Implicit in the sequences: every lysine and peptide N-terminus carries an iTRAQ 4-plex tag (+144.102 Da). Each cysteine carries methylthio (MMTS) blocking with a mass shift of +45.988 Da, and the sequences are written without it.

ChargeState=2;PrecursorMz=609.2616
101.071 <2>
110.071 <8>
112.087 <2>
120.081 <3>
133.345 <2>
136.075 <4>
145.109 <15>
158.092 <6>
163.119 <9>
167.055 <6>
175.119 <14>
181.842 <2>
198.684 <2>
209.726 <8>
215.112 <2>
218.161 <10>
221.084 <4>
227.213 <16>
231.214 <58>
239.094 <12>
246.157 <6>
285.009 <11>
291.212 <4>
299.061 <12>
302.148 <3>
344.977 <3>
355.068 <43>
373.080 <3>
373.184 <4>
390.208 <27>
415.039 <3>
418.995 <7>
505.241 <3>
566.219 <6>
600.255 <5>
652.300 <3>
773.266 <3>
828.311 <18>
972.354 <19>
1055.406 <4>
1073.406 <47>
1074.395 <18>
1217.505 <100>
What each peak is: 175.119: y1 | 390.208: y4 | 505.241: y5 | 652.300: y6 | 972.354: y9 | 246.157: b1 | 566.219: b4 | 828.311: b6 | 158.092: y1-NH3 | 215.112: y2-NH3 | 302.148: y3-NH3 | 373.184: y4-NH3 | 218.161: a1 | 600.255: parent-H2O 2+ | 1217.505: parent | 112.087: immonium R-NH3 | 120.081: immonium F | 145.109: tag ion
Proposed peptides:
#1 TGCNFDASGR	99%
PTMs: only the fixed ones; Chemical formula: C45[13C]3H76N15[15N]O17S2; Theoretical neutral mass: 1216.5087 Da; Share of listed intensity explained: 46%; Backbone bonds with an ion: 5 of 9; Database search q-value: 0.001; Measured neutral mass: 1216.509 Da; Order not fixed by the main ion series: G2-N4, A7-G9

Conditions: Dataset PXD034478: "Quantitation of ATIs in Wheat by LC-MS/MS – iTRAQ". Species in the dataset: Triticum aestivum and Triticum turgidum subsp. durum. Experimental condition: material: wholemeal flour (grain); extract: total extractable protein (50% 1-propanol, Tris-HCl, DTT), tryptic peptides; itraq mix: control cultivar (114, 116) and ATI-silenced line (115, 117). Protease for the digest: trypsin. Acquired on Q Exactive HF.